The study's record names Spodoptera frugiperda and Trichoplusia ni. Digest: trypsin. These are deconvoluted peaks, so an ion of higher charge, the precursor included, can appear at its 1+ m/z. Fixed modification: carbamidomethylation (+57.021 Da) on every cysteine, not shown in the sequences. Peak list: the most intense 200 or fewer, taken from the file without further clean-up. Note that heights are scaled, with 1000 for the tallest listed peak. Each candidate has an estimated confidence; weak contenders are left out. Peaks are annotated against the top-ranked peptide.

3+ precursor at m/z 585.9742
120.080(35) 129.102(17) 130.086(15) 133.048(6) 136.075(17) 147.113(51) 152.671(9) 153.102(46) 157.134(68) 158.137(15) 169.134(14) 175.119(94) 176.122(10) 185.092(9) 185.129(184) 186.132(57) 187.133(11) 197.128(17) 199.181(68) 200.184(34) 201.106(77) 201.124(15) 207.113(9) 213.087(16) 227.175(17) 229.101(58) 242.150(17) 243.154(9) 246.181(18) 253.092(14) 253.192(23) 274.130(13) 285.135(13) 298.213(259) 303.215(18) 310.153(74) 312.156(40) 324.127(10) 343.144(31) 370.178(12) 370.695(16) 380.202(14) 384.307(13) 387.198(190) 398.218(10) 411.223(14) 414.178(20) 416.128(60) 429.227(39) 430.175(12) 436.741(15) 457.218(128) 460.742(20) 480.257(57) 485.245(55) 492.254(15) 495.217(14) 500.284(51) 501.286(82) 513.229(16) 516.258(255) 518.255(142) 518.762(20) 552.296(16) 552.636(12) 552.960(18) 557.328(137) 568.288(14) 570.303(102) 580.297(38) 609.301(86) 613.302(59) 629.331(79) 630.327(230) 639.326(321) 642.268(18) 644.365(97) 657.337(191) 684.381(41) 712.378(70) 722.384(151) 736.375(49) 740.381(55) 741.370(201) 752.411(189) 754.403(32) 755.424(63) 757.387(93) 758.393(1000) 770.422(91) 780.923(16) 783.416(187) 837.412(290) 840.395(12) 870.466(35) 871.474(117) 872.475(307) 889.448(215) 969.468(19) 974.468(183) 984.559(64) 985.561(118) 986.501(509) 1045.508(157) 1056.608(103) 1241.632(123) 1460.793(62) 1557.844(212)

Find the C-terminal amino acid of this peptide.
Lysine (K)

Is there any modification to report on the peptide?
No.

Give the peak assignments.
147.11 y(1), 246.18 y(2), 557.33 y(5), 644.37 y(6), 758.39 y(7), 889.45 y(8), 986.50 y(9), 310.15 b(3), 457.22 b(4), 570.30 b(5), 657.34 b(6), 770.42 b(7), 129.10 y(1)-H2O, 130.09 y(1)-NH3, 740.38 y(7)-H2O, 741.37 y(7)-NH3, 370.70 y(7)-H2O++, 969.47 y(9)-NH3, 485.25 y(9)-NH3++, 783.42 y(14)-H2O++, 552.30 b(5)-H2O, 639.33 b(6)-H2O, 752.41 b(7)-H2O, 429.23 a(4), 580.30 p-NH3+++, 185.09 int(SP), 201.11 int(PM-CO), 201.12 int(IS), 213.09 int(PD), 229.10 int(PM), 285.14 int(HF), 312.16 int(PDV), 343.14 int(PMN), 398.22 int(HFI), 411.22 int(PDVV), 430.18 int(PMNS), 120.08 imm(F)

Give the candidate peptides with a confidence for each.
ATHFISIPMNSPDVVK
Confidence in the match: 99%

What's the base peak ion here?
The ion observed at m/z 758.393 is y(7). It represents the last 7 residues (NSPDVVK), charge 1+.

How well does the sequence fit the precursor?
Calculated m/z: 585.9748; error: -1.0 ppm.